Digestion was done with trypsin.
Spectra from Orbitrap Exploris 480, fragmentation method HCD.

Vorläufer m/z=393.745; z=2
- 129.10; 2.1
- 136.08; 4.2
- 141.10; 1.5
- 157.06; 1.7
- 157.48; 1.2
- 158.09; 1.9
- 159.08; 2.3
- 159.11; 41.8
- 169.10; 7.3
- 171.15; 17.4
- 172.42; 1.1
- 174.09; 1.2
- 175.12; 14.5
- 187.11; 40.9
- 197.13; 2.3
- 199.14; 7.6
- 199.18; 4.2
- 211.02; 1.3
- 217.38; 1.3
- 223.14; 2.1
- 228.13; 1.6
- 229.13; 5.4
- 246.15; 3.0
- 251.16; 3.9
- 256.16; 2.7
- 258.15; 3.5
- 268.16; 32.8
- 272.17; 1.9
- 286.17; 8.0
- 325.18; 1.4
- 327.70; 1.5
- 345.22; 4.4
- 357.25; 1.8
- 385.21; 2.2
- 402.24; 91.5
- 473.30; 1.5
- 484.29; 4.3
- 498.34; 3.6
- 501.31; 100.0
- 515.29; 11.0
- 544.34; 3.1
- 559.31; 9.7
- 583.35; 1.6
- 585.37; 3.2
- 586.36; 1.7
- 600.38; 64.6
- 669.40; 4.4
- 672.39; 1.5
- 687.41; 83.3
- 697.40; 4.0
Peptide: VSVVGVAR - high, 99%
Elemental formula: C34H63N11O10
Calculated mass: 785.4759 Da
Cleavages seen: 7 of 7
Residues whose order the peaks leave open: none
Peak labels:
- 129.10; 2.1 [unassigned]
- 136.08; 4.2 [unassigned]
- 141.10; 1.5 [unassigned]
- 157.06; 1.7 [unassigned]
- 157.48; 1.2 [unassigned]
- 158.09; 1.9 [y1-NH3]
- 159.08; 2.3 [unassigned]
- 159.11; 41.8 [a2]
- 169.10; 7.3 [b2-H2O]
- 171.15; 17.4 [int. VV-CO]
- 172.42; 1.1 [unassigned]
- 174.09; 1.2 [unassigned]
- 175.12; 14.5 [y1]
- 187.11; 40.9 [b2]
- 197.13; 2.3 [unassigned]
- 199.14; 7.6 [int. VV]
- 199.18; 4.2 [unassigned]
- 211.02; 1.3 [unassigned]
- 217.38; 1.3 [unassigned]
- 223.14; 2.1 [unassigned]
- 228.13; 1.6 [int. GVA]
- 229.13; 5.4 [y2-NH3]
- 246.15; 3.0 [y2]
- 251.16; 3.9 [y5++]
- 256.16; 2.7 [int. VVG]
- 258.15; 3.5 [unassigned]
- 268.16; 32.8 [b3-H2O]
- 272.17; 1.9 [unassigned]
- 286.17; 8.0 [b3]
- 325.18; 1.4 [unassigned]
- 327.70; 1.5 [unassigned]
- 345.22; 4.4 [y3]
- 357.25; 1.8 [unassigned]
- 385.21; 2.2 [y4-NH3]
- 402.24; 91.5 [y4]
- 473.30; 1.5 [unassigned]
- 484.29; 4.3 [y5-NH3]
- 498.34; 3.6 [unassigned]
- 501.31; 100.0 [y5]
- 515.29; 11.0 [unassigned]
- 544.34; 3.1 [unassigned]
- 559.31; 9.7 [unassigned]
- 583.35; 1.6 [y6-NH3]
- 585.37; 3.2 [unassigned]
- 586.36; 1.7 [unassigned]
- 600.38; 64.6 [y6]
- 669.40; 4.4 [y7-H2O]
- 672.39; 1.5 [unassigned]
- 687.41; 83.3 [y7]
- 697.40; 4.0 [unassigned]